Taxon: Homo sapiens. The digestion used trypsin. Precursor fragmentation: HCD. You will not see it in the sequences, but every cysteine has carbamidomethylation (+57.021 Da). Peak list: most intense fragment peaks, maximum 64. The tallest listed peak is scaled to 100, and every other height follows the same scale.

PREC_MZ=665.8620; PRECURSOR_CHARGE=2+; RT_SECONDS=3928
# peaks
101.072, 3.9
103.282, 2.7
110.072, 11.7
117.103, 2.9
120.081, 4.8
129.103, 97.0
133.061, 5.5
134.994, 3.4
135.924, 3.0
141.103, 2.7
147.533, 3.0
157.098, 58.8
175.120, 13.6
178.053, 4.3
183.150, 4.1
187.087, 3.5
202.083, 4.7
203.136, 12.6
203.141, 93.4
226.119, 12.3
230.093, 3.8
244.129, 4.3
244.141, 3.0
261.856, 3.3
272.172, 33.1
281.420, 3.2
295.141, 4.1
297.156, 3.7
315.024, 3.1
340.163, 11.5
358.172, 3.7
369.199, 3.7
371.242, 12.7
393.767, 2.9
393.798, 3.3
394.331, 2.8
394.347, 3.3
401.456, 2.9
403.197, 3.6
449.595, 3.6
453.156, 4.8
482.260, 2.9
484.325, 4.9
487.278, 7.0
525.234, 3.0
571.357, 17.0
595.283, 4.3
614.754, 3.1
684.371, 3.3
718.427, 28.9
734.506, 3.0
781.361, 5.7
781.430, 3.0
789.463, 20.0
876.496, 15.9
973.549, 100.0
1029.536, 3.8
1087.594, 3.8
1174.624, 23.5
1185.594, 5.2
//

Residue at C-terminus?
That is arginine (R).

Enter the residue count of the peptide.
It contains 12 residues.

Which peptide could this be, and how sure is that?
[+43.0058]-ISNPSAFSIVPR, probability 0.99

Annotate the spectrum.
175.120 is y1, 272.172 is y2, 371.242 is y3, 484.325 is y4, 571.357 is y5, 718.427 is y6, 789.463 is y7, 876.496 is y8, 973.549 is y9, 487.278 is y9^2, 1087.594 is y10, 1174.624 is y11, 157.098 is b1, 244.129 is b2, 358.172 is b3, 226.119 is b2-18, 340.163 is b3-18, 525.234 is b5-17, 595.283 is b6-18, 129.103 is a1, 202.083 is internal SN, 403.197 is internal PSAF, 120.081 is F immonium

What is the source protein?
MAX gene-associated protein (MGA, Q8IWI9), residues 2247 to 2258.